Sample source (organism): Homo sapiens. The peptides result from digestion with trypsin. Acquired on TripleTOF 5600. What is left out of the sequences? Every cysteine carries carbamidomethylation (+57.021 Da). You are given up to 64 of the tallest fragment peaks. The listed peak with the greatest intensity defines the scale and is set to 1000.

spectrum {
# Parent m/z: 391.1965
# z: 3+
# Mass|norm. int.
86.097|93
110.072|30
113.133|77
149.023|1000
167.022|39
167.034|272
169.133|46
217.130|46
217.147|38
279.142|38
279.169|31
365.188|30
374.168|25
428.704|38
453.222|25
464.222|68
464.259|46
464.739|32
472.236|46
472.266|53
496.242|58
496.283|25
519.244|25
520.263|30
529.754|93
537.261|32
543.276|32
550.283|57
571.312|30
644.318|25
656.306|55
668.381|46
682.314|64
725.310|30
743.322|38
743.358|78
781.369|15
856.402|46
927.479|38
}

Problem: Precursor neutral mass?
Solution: 1170.568 Da, found by subtracting 1.00728 from the m/z and multiplying the difference by 3.

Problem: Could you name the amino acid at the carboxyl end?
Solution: Lysine, symbol K.

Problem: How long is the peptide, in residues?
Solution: The peptide has 10 residues.

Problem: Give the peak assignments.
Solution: 86.097 -> immonium L/I, 464.222 -> y8++, 856.402 -> y7, 217.130 -> a2, 428.704 -> y7++, 743.322 -> y6, 110.072 -> immonium H, 725.310 -> y6-H2O, 519.244 -> y4

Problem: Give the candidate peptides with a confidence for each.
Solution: LMALSHENEK
Certainty: firm, 99%

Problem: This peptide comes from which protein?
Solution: Optineurin (OPTN, Q96CV9), residues 97 to 106.

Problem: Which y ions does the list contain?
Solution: y4, y6, y7 and y8.